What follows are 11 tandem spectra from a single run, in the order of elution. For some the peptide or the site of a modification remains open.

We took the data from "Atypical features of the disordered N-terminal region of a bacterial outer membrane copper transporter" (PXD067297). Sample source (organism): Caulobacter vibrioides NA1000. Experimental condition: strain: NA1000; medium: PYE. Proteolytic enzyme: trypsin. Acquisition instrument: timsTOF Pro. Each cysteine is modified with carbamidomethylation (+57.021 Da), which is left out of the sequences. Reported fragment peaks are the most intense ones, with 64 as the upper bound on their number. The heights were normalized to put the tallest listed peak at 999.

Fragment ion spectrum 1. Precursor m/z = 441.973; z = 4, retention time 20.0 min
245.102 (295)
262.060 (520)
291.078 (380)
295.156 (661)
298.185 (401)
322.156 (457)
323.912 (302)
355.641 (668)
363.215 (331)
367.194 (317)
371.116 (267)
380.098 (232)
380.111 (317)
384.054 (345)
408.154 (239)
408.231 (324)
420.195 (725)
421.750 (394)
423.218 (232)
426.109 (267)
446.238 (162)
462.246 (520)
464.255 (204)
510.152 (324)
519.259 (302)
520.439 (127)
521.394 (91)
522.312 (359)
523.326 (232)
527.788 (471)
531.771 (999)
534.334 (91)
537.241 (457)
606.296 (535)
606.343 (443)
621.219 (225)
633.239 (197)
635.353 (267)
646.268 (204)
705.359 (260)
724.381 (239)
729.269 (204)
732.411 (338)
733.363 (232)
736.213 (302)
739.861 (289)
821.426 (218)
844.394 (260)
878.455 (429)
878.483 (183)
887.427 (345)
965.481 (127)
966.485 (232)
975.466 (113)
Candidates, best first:
1. GPVGHAPSPSGPSDHLPR (confidence 90%)
Modified residues: none
Share of listed intensity explained: 17%
Residues whose order the peaks leave open: G1-A6, P7-S8, S13-D14, H15-R18
Fragment ions: [(531.771, "y10++"), (878.455, "y8+"), (522.312, "y4+"), (887.427, "b10+"), (519.259, "b6+"), (724.381, "y6+"), (821.426, "y7+"), (965.481, "y9+")]

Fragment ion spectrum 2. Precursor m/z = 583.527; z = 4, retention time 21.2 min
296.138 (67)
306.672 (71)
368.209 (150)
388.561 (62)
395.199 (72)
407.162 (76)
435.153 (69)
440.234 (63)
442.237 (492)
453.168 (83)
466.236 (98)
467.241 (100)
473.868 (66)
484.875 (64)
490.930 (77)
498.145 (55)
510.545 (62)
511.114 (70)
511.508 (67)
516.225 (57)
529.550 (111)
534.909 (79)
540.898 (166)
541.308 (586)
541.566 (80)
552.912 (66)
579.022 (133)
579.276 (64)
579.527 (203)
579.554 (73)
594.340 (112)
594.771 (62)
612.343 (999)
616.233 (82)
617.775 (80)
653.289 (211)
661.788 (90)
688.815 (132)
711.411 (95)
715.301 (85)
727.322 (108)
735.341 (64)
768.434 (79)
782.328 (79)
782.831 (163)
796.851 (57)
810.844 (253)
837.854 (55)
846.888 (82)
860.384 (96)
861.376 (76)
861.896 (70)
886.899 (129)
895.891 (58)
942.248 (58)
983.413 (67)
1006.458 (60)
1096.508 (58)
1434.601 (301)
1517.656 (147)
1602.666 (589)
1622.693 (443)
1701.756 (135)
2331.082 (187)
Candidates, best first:
1. EDAHYVMHLHSDQGVAVSAHK (confidence 99%)
Modified residues: none
Share of listed intensity explained: 54%
Residues whose order the peaks leave open: E1-H4, M7-H8, L9-Q13, S18-K21
Fragment ions: [(612.343, "y6+"), (1602.666, "b14-H2O+"), (541.308, "y5+"), (442.237, "y4+"), (810.844, "b14++"), (2331.082, "prec+"), (540.898, "b14+++"), (1701.756, "b15-H2O+"), (579.022, "prec-H2O++++"), (886.899, "b16-H2O++"), (594.340, "y6-H2O+"), (860.384, "b15++"), (711.411, "y7+"), (715.301, "b6+"), (453.168, "b4+"), (616.233, "b5+"), (768.434, "y8+"), (782.328, "b13++"), (395.199, "int. VSAH"), (306.672, "y6++"), (983.413, "b8+"), (579.276, "prec-NH3++++"), (440.234, "y9-NH3++"), (895.891, "b16++")]

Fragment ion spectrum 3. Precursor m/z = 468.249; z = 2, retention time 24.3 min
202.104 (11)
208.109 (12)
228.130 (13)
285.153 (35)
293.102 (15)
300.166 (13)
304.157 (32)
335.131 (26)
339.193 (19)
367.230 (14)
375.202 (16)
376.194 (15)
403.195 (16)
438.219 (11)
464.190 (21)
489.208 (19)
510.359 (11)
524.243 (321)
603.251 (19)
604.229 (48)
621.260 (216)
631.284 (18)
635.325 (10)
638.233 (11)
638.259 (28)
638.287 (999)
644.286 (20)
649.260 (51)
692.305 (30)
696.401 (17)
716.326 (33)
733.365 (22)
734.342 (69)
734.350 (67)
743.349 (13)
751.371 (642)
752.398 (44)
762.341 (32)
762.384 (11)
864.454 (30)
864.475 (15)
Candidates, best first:
1. ALLNGYER (confidence 99%)
Modified residues: none
Share of listed intensity explained: 78%
Residues whose order the peaks leave open: G5-Y6, E7-R8
Fragment ions: [(638.287, "y5+"), (751.371, "y6+"), (524.243, "y4+"), (621.260, "y5-NH3+"), (734.350, "y6-NH3+"), (285.153, "int. LNG"), (304.157, "y2+"), (864.454, "y7+"), (335.131, "int. NGY"), (733.365, "y6-H2O+"), (376.194, "y6++")]

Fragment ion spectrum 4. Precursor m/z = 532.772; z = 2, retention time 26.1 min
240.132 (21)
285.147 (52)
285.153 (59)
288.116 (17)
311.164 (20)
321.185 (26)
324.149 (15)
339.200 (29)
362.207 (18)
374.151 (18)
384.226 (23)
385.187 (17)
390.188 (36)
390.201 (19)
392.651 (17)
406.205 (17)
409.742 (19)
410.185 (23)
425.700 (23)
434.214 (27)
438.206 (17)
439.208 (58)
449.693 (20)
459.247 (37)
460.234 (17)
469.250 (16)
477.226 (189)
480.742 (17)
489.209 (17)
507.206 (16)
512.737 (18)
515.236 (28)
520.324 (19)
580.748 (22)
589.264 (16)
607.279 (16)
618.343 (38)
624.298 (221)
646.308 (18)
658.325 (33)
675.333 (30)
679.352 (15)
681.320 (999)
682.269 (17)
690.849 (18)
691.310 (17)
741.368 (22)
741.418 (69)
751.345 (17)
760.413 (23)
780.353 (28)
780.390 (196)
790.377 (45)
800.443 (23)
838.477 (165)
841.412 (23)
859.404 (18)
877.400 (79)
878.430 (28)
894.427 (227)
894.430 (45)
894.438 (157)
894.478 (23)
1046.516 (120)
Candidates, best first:
1. GLNVGFSGGEK (confidence 99%)
Modified residues: none
Share of listed intensity explained: 53%
Residues whose order the peaks leave open: G1-L2, G8-K11
Fragment ions: [(681.320, "y7+"), (624.298, "y6+"), (780.390, "y8+"), (477.226, "y5+"), (877.400, "y9-NH3+"), (285.153, "b3+"), (439.208, "y9-NH3++"), (894.430, "y9+"), (658.325, "b7-NH3+"), (675.333, "b7+"), (384.226, "b4+"), (390.201, "y4+"), (607.279, "y6-NH3+")]

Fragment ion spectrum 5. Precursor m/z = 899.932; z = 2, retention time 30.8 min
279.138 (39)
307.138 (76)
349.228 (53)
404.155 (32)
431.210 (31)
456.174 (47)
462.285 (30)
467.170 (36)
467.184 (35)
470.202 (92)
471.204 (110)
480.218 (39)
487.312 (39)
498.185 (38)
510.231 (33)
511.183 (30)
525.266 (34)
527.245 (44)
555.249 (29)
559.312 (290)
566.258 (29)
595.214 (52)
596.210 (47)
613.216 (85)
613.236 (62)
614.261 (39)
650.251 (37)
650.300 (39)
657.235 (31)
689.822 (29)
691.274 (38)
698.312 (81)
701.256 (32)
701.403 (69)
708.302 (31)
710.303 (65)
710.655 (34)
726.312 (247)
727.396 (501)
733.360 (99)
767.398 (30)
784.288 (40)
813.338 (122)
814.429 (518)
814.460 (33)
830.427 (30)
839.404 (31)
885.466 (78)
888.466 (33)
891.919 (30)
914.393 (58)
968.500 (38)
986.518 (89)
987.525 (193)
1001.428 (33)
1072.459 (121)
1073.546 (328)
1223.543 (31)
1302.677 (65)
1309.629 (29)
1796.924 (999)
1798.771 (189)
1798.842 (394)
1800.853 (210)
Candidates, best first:
1. GGGYYDISTASPAPDLSK (confidence 90%)
Modified residues: none
Share of listed intensity explained: 46%
Residues whose order the peaks leave open: G1-D6, P12-A13, P14-K18
Fragment ions: [(814.429, "y8+"), (727.396, "y7+"), (1798.842, "prec+"), (1073.546, "y11+"), (559.312, "y5+"), (726.312, "b7+"), (813.338, "b8+"), (1072.459, "b11+"), (986.518, "y10+"), (613.216, "b6+"), (698.312, "a7+"), (885.466, "y9+"), (914.393, "b9+"), (595.214, "b6-H2O+"), (968.500, "y10-H2O+"), (708.302, "b7-H2O+")]

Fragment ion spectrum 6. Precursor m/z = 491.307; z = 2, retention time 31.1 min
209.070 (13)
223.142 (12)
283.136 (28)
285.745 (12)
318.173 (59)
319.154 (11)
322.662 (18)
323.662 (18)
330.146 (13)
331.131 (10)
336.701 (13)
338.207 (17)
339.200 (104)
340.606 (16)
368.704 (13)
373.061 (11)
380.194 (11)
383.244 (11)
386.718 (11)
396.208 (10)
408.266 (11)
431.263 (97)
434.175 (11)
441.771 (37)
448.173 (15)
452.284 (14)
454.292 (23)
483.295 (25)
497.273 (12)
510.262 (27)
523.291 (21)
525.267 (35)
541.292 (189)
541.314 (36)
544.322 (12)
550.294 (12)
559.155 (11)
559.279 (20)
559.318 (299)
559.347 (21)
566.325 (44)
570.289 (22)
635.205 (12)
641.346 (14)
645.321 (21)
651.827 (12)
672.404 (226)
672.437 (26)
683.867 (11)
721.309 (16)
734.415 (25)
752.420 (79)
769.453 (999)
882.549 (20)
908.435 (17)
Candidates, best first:
1. VLPIQINGK (confidence 99%)
Modified residues: none
Share of listed intensity explained: 69%
Residues whose order the peaks leave open: N7-K9
Fragment ions: [(769.453, "y7+"), (559.318, "y5+"), (672.404, "y6+"), (339.200, "int. PIQ"), (431.263, "y4+"), (752.420, "y7-NH3+"), (318.173, "y3+"), (566.325, "int. PIQIN"), (441.771, "y8++"), (882.549, "y8+"), (452.284, "int. LPIQ"), (336.701, "y6++")]

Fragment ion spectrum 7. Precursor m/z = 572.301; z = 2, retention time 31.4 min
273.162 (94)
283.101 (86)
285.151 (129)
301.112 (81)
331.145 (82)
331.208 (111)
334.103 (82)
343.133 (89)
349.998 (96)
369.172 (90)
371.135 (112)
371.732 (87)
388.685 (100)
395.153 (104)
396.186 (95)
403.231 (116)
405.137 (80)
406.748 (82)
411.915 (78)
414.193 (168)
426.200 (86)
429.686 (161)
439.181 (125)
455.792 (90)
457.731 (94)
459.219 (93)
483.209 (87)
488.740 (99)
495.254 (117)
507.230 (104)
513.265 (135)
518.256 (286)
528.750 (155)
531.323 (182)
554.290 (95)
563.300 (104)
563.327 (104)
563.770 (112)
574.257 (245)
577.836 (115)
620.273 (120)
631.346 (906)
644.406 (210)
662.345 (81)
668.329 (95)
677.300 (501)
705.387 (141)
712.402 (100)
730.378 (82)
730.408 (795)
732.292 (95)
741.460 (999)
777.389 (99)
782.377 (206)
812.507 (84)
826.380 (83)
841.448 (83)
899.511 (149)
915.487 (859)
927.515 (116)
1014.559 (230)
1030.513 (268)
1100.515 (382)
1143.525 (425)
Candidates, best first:
1. LDGQVLDLDR (confidence 99%)
Modified residues: none
Share of listed intensity explained: 35%
Residues whose order the peaks leave open: G3-Q4, L8-R10
Fragment ions: [(631.346, "y5+"), (915.487, "y8+"), (730.408, "y6+"), (518.256, "y4+"), (1030.513, "y9+"), (414.193, "b4+"), (513.265, "b5+"), (495.254, "b5-H2O+"), (403.231, "y3+"), (563.300, "prec-H2O++"), (712.402, "y6-H2O+"), (396.186, "b4-H2O+"), (301.112, "int. DGQ")]

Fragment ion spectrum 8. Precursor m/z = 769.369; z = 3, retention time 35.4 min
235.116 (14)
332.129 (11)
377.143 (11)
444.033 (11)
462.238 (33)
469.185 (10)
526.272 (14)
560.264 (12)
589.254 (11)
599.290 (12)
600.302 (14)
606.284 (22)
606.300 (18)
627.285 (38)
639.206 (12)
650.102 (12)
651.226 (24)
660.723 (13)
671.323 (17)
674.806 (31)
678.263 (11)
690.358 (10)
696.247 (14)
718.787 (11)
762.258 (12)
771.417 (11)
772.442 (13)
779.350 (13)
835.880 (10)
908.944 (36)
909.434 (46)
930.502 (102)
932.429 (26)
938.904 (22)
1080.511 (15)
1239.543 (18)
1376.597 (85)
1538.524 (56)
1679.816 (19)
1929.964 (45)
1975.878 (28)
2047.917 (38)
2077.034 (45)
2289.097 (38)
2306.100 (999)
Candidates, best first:
1. GGDFIHGFTYSGHPTCAAVALK (confidence 90%)
Modified residues: only the fixed ones
Share of listed intensity explained: 73%
Residues whose order the peaks leave open: G1-D3, G7-T9, Y10-G12, P14-A18, A20-L21
Fragment ions: [(2306.100, "prec+"), (930.502, "y9+"), (1376.597, "b13+"), (2077.034, "y19+"), (1929.964, "y18+"), (627.285, "b6+"), (908.944, "y17++"), (1975.878, "b19+"), (932.429, "b9+"), (938.904, "b18++"), (1679.816, "y16+"), (1239.543, "b12+"), (1080.511, "b21++"), (599.290, "a6+"), (377.143, "b4+")]

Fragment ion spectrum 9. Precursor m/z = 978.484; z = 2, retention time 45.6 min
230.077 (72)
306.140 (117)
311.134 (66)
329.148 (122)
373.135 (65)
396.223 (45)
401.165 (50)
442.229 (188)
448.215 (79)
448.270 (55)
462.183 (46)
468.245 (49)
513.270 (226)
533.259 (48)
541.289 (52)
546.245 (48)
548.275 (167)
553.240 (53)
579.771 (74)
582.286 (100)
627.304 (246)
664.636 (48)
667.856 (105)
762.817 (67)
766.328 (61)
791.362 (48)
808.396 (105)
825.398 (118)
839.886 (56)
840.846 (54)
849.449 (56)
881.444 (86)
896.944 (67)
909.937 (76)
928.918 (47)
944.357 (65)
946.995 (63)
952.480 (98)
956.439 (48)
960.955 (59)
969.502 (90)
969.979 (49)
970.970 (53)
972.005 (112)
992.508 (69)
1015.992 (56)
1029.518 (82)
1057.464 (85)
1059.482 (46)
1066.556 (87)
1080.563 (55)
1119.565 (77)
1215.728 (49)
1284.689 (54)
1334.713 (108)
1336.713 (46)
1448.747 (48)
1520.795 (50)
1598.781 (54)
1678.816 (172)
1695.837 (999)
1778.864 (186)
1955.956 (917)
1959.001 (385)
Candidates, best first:
1. LM(ox)PNGGSLITMTYLGSER (confidence 45%)
2. IM(ox)PNGGSLITMTYLGSER (confidence 45%)
These differ only by I and L, which have the same mass.
Fragment ions, taking the likeliest candidate: [(1695.837, "y16+"), (1955.956, "prec+"), (1778.864, "y17-CH4SO+"), (1678.816, "y16-NH3+"), (825.398, "y7+"), (881.444, "b9-H2O+"), (448.215, "y4+"), (1598.781, "y15+"), (969.979, "prec-NH3++"), (956.439, "y8+")]

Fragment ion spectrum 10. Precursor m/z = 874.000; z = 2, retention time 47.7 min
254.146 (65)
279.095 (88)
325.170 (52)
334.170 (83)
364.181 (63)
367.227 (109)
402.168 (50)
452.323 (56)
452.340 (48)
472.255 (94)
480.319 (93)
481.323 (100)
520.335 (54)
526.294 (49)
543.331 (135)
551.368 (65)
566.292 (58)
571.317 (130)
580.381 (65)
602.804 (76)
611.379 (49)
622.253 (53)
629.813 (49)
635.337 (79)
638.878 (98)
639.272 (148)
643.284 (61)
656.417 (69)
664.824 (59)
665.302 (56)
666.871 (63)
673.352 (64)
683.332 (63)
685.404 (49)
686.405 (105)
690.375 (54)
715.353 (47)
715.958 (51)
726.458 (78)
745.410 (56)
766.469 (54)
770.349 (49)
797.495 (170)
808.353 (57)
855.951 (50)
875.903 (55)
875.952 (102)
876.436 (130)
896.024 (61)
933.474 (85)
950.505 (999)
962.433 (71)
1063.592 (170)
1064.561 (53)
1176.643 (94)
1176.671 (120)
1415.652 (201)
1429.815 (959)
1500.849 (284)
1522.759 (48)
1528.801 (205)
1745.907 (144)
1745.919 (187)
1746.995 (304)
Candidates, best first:
1. VFAPGVLLPSPAGPTPAR (confidence 90%)
Modified residues: none
Share of listed intensity explained: 47%
Residues whose order the peaks leave open: V1-F2, P4-G5, P9-R18
Fragment ions: [(950.505, "y10+"), (1429.815, "y15+"), (1746.995, "prec+"), (1500.849, "y16+"), (797.495, "b8+"), (1063.592, "y11+"), (543.331, "a6+"), (571.317, "b6+"), (1176.671, "y12+"), (472.255, "b5+"), (480.319, "int. PGVLL"), (933.474, "y10-NH3+")]

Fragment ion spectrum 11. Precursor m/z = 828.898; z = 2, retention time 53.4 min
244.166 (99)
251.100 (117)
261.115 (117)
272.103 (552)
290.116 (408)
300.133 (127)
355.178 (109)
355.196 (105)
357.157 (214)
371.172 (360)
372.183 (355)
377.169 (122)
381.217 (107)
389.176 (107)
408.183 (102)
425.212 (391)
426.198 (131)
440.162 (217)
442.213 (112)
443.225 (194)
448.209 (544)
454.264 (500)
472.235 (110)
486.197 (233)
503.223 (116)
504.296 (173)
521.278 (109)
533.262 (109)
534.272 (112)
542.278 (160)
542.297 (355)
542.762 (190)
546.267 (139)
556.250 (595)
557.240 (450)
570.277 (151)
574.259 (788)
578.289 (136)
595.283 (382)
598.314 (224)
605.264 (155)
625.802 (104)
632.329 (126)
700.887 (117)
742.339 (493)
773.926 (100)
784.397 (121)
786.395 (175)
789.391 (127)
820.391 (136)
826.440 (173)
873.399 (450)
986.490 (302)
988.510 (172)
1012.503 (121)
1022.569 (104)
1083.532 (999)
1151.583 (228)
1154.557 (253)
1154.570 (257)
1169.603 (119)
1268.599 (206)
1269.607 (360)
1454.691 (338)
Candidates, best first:
1. AMSVNAPIMFFASDR (confidence 99%)
Modified residues: none
Share of listed intensity explained: 54%
Residues whose order the peaks leave open: A1-M2, A12-R15
Fragment ions: [(1083.532, "y9+"), (574.259, "b6+"), (556.250, "b6-H2O+"), (272.103, "b3-H2O+"), (448.209, "y4+"), (742.339, "y6+"), (557.240, "b6-NH3+"), (873.399, "y7+"), (290.116, "b3+"), (595.283, "y5+"), (371.172, "b4-H2O+"), (1454.691, "y13+"), (986.490, "y8+"), (1154.570, "y10+"), (486.197, "b5-NH3+"), (1268.599, "y11+"), (542.278, "y9++"), (546.267, "a6+"), (820.391, "prec-NH3++"), (784.397, "b8+"), (503.223, "b5+"), (533.262, "y9-H2O++"), (625.802, "y11-H2O++")]